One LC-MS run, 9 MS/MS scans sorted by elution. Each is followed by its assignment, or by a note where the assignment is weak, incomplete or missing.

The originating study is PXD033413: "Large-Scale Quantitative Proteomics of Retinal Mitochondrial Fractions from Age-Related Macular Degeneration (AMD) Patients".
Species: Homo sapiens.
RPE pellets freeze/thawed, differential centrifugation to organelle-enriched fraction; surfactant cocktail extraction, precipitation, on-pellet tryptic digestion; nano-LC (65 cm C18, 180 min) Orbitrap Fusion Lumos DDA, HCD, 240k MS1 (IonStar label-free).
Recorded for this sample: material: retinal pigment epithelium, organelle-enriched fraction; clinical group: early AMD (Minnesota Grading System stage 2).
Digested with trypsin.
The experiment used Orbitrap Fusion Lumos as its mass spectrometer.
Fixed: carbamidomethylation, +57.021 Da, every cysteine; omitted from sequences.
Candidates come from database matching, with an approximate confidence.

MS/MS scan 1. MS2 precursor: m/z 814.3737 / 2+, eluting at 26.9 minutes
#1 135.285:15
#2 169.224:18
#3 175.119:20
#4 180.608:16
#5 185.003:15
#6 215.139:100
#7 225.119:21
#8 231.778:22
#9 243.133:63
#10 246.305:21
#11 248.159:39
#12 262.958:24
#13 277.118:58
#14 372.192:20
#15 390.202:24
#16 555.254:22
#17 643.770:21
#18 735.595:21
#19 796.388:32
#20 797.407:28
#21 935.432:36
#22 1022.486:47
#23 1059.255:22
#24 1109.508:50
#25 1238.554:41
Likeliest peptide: ELFESSTNN(+0.98)NKDTK
ID confidence: 35%
Other possibilities: ELFESSTNNN(+0.98)KDTK [30%]; ELFESSTN(+0.98)NNKDTK [20%]
Same sequence; the site is what is uncertain.
Species: Homo sapiens; Measured neutral mass: 1626.733 Da
Identified fragments, assuming the first:
#1 135.285:15 [?]
#2 169.224:18 [?]
#3 175.119:20 [?]
#4 180.608:16 [?]
#5 185.003:15 [?]
#6 215.139:100 [a2]
#7 225.119:21 [b2-H2O]
#8 231.778:22 [?]
#9 243.133:63 [b2]
#10 246.305:21 [?]
#11 248.159:39 [y2]
#12 262.958:24 [?]
#13 277.118:58 [internal FE]
#14 372.192:20 [b3-H2O]
#15 390.202:24 [b3]
#16 555.254:22 [y10++]
#17 643.770:21 [?]
#18 735.595:21 [?]
#19 796.388:32 [?]
#20 797.407:28 [?]
#21 935.432:36 [y8]
#22 1022.486:47 [y9]
#23 1059.255:22 [?]
#24 1109.508:50 [y10]
#25 1238.554:41 [y11]

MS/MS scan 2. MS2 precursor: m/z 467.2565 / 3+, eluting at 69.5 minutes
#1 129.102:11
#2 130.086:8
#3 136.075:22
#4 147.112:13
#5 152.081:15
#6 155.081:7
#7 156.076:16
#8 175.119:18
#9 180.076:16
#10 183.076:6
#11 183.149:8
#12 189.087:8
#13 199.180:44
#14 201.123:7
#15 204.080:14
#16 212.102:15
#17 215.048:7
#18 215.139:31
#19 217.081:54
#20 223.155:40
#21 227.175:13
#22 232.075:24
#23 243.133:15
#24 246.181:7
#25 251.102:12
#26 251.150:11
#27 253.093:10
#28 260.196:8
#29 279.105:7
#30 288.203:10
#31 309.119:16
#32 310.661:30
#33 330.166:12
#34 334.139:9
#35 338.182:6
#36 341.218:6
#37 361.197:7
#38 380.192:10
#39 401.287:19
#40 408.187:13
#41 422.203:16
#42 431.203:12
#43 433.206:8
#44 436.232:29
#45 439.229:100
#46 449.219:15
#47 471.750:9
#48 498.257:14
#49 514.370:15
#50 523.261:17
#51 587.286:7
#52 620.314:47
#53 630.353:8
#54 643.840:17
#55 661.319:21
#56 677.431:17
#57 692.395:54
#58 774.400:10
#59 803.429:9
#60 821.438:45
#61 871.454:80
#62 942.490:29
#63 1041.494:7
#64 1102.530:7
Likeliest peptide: LGQEHDITLFVK
ID confidence: 50%
Measured neutral mass: 1398.748 Da
Identified fragments:
#1 129.102:11 [y1-H2O]
#2 130.086:8 [y1-NH3]
#3 136.075:22 [?]
#4 147.112:13 [y1]
#5 152.081:15 [?]
#6 155.081:7 [?]
#7 156.076:16 [?]
#8 175.119:18 [?]
#9 180.076:16 [?]
#10 183.076:6 [?]
#11 183.149:8 [?]
#12 189.087:8 [?]
#13 199.180:44 [?]
#14 201.123:7 [?]
#15 204.080:14 [?]
#16 212.102:15 [?]
#17 215.048:7 [?]
#18 215.139:31 [?]
#19 217.081:54 [?]
#20 223.155:40 [?]
#21 227.175:13 [?]
#22 232.075:24 [?]
#23 243.133:15 [?]
#24 246.181:7 [y2]
#25 251.102:12 [?]
#26 251.150:11 [?]
#27 253.093:10 [?]
#28 260.196:8 [?]
#29 279.105:7 [?]
#30 288.203:10 [?]
#31 309.119:16 [?]
#32 310.661:30 [?]
#33 330.166:12 [?]
#34 334.139:9 [?]
#35 338.182:6 [?]
#36 341.218:6 [?]
#37 361.197:7 [?]
#38 380.192:10 [?]
#39 401.287:19 [?]
#40 408.187:13 [?]
#41 422.203:16 [?]
#42 431.203:12 [?]
#43 433.206:8 [?]
#44 436.232:29 [?]
#45 439.229:100 [?]
#46 449.219:15 [?]
#47 471.750:9 [?]
#48 498.257:14 [?]
#49 514.370:15 [?]
#50 523.261:17 [?]
#51 587.286:7 [?]
#52 620.314:47 [?]
#53 630.353:8 [?]
#54 643.840:17 [y11++]
#55 661.319:21 [?]
#56 677.431:17 [?]
#57 692.395:54 [?]
#58 774.400:10 [?]
#59 803.429:9 [?]
#60 821.438:45 [?]
#61 871.454:80 [?]
#62 942.490:29 [?]
#63 1041.494:7 [?]
#64 1102.530:7 [?]

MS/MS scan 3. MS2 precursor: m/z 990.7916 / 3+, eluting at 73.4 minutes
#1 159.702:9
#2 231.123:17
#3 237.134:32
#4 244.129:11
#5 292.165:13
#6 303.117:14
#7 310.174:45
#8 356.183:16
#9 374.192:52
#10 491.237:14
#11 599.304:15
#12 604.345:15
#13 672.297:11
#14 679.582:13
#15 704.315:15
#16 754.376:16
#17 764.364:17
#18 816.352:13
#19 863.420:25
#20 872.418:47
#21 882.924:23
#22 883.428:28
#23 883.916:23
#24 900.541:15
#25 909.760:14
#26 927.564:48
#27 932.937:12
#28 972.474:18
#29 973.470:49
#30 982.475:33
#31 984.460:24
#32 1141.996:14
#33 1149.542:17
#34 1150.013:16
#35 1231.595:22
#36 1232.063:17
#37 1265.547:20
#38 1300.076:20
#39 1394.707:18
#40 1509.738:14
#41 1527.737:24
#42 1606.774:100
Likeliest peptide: QDKHYGYNSYSVSNSEKDIMAEIYK via the M+1 peak
ID confidence: 60%
Measured neutral mass: 2969.353 Da (M+1 peak)
Identified fragments:
#1 159.702:9 [?]
#2 231.123:17 [?]
#3 237.134:32 [?]
#4 244.129:11 [?]
#5 292.165:13 [y2-H2O]
#6 303.117:14 [?]
#7 310.174:45 [y2]
#8 356.183:16 [?]
#9 374.192:52 [?]
#10 491.237:14 [b4-H2O]
#11 599.304:15 [?]
#12 604.345:15 [?]
#13 672.297:11 [b5]
#14 679.582:13 [?]
#15 704.315:15 [?]
#16 754.376:16 [y6]
#17 764.364:17 [y13++]
#18 816.352:13 [?]
#19 863.420:25 [?]
#20 872.418:47 [?]
#21 882.924:23 [?]
#22 883.428:28 [?]
#23 883.916:23 [?]
#24 900.541:15 [?]
#25 909.760:14 [?]
#26 927.564:48 [?]
#27 932.937:12 [?]
#28 972.474:18 [?]
#29 973.470:49 [y17-H2O++]
#30 982.475:33 [y8]
#31 984.460:24 [parent-H2O+++]
#32 1141.996:14 [?]
#33 1149.542:17 [y20++]
#34 1150.013:16 [?]
#35 1231.595:22 [?]
#36 1232.063:17 [?]
#37 1265.547:20 [b22-NH3++]
#38 1300.076:20 [?]
#39 1394.707:18 [?]
#40 1509.738:14 [y13-H2O]
#41 1527.737:24 [y13]
#42 1606.774:100 [?]

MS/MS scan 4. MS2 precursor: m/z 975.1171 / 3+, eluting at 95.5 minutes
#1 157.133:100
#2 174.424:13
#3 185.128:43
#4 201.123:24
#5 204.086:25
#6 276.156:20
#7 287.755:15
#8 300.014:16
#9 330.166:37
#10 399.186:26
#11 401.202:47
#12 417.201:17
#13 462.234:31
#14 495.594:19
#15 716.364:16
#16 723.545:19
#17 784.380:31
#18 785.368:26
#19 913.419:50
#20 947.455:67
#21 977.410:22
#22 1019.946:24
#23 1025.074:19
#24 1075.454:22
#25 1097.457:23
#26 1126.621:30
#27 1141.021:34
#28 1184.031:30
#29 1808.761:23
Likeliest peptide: AITDLSLQETSADEMTFREGHQ(+0.98)WEK
ID confidence: 35%
Other possibilities: AITDLSLQ(+0.98)ETSADEMTFREGHQWEK [25%]
Measured neutral mass: 2922.329 Da
Identified fragments, assuming the first:
#1 157.133:100 [a2]
#2 174.424:13 [?]
#3 185.128:43 [b2]
#4 201.123:24 [?]
#5 204.086:25 [?]
#6 276.156:20 [y2]
#7 287.755:15 [?]
#8 300.014:16 [?]
#9 330.166:37 [internal ITD]
#10 399.186:26 [?]
#11 401.202:47 [b4]
#12 417.201:17 [internal TDLS]
#13 462.234:31 [y3]
#14 495.594:19 [?]
#15 716.364:16 [?]
#16 723.545:19 [?]
#17 784.380:31 [?]
#18 785.368:26 [y6]
#19 913.419:50 [?]
#20 947.455:67 [?]
#21 977.410:22 [?]
#22 1019.946:24 [?]
#23 1025.074:19 [?]
#24 1075.454:22 [?]
#25 1097.457:23 [?]
#26 1126.621:30 [?]
#27 1141.021:34 [?]
#28 1184.031:30 [?]
#29 1808.761:23 [?]

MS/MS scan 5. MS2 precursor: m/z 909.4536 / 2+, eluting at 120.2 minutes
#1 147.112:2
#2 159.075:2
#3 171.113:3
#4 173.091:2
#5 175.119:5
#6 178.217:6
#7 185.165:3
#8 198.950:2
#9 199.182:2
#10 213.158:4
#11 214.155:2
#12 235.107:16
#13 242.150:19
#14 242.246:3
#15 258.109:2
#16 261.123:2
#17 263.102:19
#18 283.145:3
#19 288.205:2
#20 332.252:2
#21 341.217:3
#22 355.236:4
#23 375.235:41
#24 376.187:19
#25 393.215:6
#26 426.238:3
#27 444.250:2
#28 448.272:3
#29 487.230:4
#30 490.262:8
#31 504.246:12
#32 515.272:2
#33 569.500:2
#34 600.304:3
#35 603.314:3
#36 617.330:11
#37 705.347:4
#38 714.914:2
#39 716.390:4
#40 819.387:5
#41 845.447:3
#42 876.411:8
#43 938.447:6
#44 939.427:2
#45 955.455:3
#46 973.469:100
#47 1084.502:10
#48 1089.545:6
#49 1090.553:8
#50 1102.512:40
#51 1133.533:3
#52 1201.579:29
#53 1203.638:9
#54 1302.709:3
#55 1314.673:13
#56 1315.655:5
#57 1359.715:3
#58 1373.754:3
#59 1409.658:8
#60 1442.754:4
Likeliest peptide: DFLQLVEPGGGGSAN(+0.98)SLR
ID confidence: 99%
Formula: C78H124N22O28; Calculated mass: 1816.8955 Da; Share of listed intensity explained: 77%; Species: Homo sapiens; Measured neutral mass: 1816.893 Da
Identified fragments:
#1 147.112:2 [?]
#2 159.075:2 [internal SA]
#3 171.113:3 [?]
#4 173.091:2 [?]
#5 175.119:5 [y1]
#6 178.217:6 [?]
#7 185.165:3 [internal LV-CO]
#8 198.950:2 [?]
#9 199.182:2 [?]
#10 213.158:4 [internal LV]
#11 214.155:2 [internal LQ-CO]
#12 235.107:16 [a2]
#13 242.150:19 [internal LQ]
#14 242.246:3 [?]
#15 258.109:2 [?]
#16 261.123:2 [?]
#17 263.102:19 [b2]
#18 283.145:3 [?]
#19 288.205:2 [y2]
#20 332.252:2 [?]
#21 341.217:3 [internal QLV]
#22 355.236:4 [internal LQL]
#23 375.235:41 [y3]
#24 376.187:19 [b3]
#25 393.215:6 [?]
#26 426.238:3 [?]
#27 444.250:2 [?]
#28 448.272:3 [?]
#29 487.230:4 [?]
#30 490.262:8 [y4]
#31 504.246:12 [b4]
#32 515.272:2 [?]
#33 569.500:2 [?]
#34 600.304:3 [b5-NH3]
#35 603.314:3 [?]
#36 617.330:11 [b5]
#37 705.347:4 [y7]
#38 714.914:2 [?]
#39 716.390:4 [b6]
#40 819.387:5 [y9]
#41 845.447:3 [b7]
#42 876.411:8 [y10]
#43 938.447:6 [?]
#44 939.427:2 [?]
#45 955.455:3 [y11-H2O]
#46 973.469:100 [y11]
#47 1084.502:10 [y12-H2O]
#48 1089.545:6 [?]
#49 1090.553:8 [?]
#50 1102.512:40 [y12]
#51 1133.533:3 [?]
#52 1201.579:29 [y13]
#53 1203.638:9 [?]
#54 1302.709:3 [?]
#55 1314.673:13 [y14]
#56 1315.655:5 [?]
#57 1359.715:3 [?]
#58 1373.754:3 [?]
#59 1409.658:8 [?]
#60 1442.754:4 [?]

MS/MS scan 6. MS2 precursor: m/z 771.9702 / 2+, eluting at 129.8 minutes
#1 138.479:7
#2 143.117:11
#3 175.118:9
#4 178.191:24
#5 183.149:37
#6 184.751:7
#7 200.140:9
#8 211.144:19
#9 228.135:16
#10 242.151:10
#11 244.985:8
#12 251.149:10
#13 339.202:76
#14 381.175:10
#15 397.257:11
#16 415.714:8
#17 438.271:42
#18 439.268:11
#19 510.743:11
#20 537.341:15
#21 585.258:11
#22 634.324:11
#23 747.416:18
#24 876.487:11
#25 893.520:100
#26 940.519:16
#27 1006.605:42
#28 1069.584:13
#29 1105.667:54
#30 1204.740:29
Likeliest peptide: PLQVVLPNTALHLK
ID confidence: 90%
Formula: C72H123N19O18; Calculated mass: 1541.9293 Da; Share of listed intensity explained: 74%; Species: Homo sapiens; Measured neutral mass: 1541.926 Da; Peptide ends: one end was not made by the enzyme
Identified fragments:
#1 138.479:7 [?]
#2 143.117:11 [?]
#3 175.118:9 [?]
#4 178.191:24 [?]
#5 183.149:37 [a2]
#6 184.751:7 [?]
#7 200.140:9 [internal QV-CO]
#8 211.144:19 [b2]
#9 228.135:16 [internal QV]
#10 242.151:10 [internal LQ]
#11 244.985:8 [?]
#12 251.149:10 [internal LH]
#13 339.202:76 [b3]
#14 381.175:10 [?]
#15 397.257:11 [y3]
#16 415.714:8 [?]
#17 438.271:42 [b4]
#18 439.268:11 [?]
#19 510.743:11 [?]
#20 537.341:15 [b5]
#21 585.258:11 [?]
#22 634.324:11 [?]
#23 747.416:18 [?]
#24 876.487:11 [y8-NH3]
#25 893.520:100 [y8]
#26 940.519:16 [?]
#27 1006.605:42 [y9]
#28 1069.584:13 [?]
#29 1105.667:54 [y10]
#30 1204.740:29 [y11]

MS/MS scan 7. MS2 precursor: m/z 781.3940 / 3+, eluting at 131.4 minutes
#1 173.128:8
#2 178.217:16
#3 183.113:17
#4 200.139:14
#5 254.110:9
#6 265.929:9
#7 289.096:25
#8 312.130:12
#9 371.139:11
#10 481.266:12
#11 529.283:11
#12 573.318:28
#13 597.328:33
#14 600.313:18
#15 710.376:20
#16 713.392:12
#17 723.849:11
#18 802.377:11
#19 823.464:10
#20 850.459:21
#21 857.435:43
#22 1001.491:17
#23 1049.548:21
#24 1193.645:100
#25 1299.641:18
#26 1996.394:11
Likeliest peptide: QVCQLPGLFSYAQHIASID(-18.01)GR
ID confidence: 30%
Other possibilities: QVCQLPGLFSYAQHIAS(-18.01)IDGR [5%]
Same sequence; the site is what is uncertain.
Measured neutral mass: 2341.160 Da
Identified fragments, assuming the first:
#1 173.128:8 [?]
#2 178.217:16 [?]
#3 183.113:17 [?]
#4 200.139:14 [a2]
#5 254.110:9 [?]
#6 265.929:9 [?]
#7 289.096:25 [?]
#8 312.130:12 [y3-NH3]
#9 371.139:11 [b3-NH3]
#10 481.266:12 [?]
#11 529.283:11 [y5]
#12 573.318:28 [?]
#13 597.328:33 [?]
#14 600.313:18 [y6]
#15 710.376:20 [?]
#16 713.392:12 [y7]
#17 723.849:11 [y13++]
#18 802.377:11 [?]
#19 823.464:10 [?]
#20 850.459:21 [y8]
#21 857.435:43 [y16++]
#22 1001.491:17 [?]
#23 1049.548:21 [y10]
#24 1193.645:100 [?]
#25 1299.641:18 [y12]
#26 1996.394:11 [?]

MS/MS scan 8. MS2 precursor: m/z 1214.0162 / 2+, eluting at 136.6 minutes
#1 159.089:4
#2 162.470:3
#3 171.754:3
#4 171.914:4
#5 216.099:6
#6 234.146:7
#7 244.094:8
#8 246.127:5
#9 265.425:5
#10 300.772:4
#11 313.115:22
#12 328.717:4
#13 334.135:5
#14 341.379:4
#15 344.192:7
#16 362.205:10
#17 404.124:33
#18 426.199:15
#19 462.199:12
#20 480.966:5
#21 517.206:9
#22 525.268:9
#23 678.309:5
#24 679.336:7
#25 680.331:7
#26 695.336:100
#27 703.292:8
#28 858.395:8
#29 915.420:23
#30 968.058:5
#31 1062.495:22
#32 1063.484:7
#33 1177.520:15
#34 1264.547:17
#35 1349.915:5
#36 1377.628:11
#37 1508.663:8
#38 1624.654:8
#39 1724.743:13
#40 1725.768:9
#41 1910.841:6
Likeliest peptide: NECLWTDMLSN(+0.98)FGYP(+15.99)GYQSK
ID confidence: 98%
Formula: C107H151N25O36S2; Calculated mass: 2426.0195 Da; Share of listed intensity explained: 72%; Species: Homo sapiens; Measured neutral mass: 2426.018 Da
Identified fragments:
#1 159.089:4 [imm(W)]
#2 162.470:3 [?]
#3 171.754:3 [?]
#4 171.914:4 [?]
#5 216.099:6 [a2]
#6 234.146:7 [y2]
#7 244.094:8 [b2]
#8 246.127:5 [?]
#9 265.425:5 [?]
#10 300.772:4 [?]
#11 313.115:22 [?]
#12 328.717:4 [?]
#13 334.135:5 [?]
#14 341.379:4 [?]
#15 344.192:7 [y3-H2O]
#16 362.205:10 [y3]
#17 404.124:33 [b3]
#18 426.199:15 [?]
#19 462.199:12 [internal P(+15.99)GYQ]
#20 480.966:5 [?]
#21 517.206:9 [b4]
#22 525.268:9 [y4]
#23 678.309:5 [y6-NH3]
#24 679.336:7 [?]
#25 680.331:7 [?]
#26 695.336:100 [y6]
#27 703.292:8 [b5]
#28 858.395:8 [y7]
#29 915.420:23 [y8]
#30 968.058:5 [?]
#31 1062.495:22 [y9]
#32 1063.484:7 [?]
#33 1177.520:15 [y10]
#34 1264.547:17 [y11]
#35 1349.915:5 [?]
#36 1377.628:11 [y12]
#37 1508.663:8 [y13]
#38 1624.654:8 [?]
#39 1724.743:13 [y15]
#40 1725.768:9 [?]
#41 1910.841:6 [y16]

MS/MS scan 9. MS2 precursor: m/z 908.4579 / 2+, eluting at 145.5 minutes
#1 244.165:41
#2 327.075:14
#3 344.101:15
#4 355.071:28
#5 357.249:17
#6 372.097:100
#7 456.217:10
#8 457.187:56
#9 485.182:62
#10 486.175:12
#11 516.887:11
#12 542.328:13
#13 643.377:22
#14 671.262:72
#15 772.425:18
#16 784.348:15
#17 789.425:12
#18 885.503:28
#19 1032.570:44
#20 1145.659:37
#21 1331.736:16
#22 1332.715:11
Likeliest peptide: CN(-17.03)NLWLFLETGQLPK
ID confidence: 35%
Other possibilities: CNN(-17.03)LWLFLETGQLPK [35%]
Same sequence; the site is what is uncertain.
Measured neutral mass: 1814.901 Da
Identified fragments, assuming the first:
#1 244.165:41 [y2]
#2 327.075:14 [?]
#3 344.101:15 [a3]
#4 355.071:28 [b3-NH3]
#5 357.249:17 [y3]
#6 372.097:100 [b3]
#7 456.217:10 [?]
#8 457.187:56 [a4]
#9 485.182:62 [b4]
#10 486.175:12 [?]
#11 516.887:11 [?]
#12 542.328:13 [y5]
#13 643.377:22 [y6]
#14 671.262:72 [b5]
#15 772.425:18 [y7]
#16 784.348:15 [b6]
#17 789.425:12 [?]
#18 885.503:28 [y8]
#19 1032.570:44 [y9]
#20 1145.659:37 [y10]
#21 1331.736:16 [y11]
#22 1332.715:11 [?]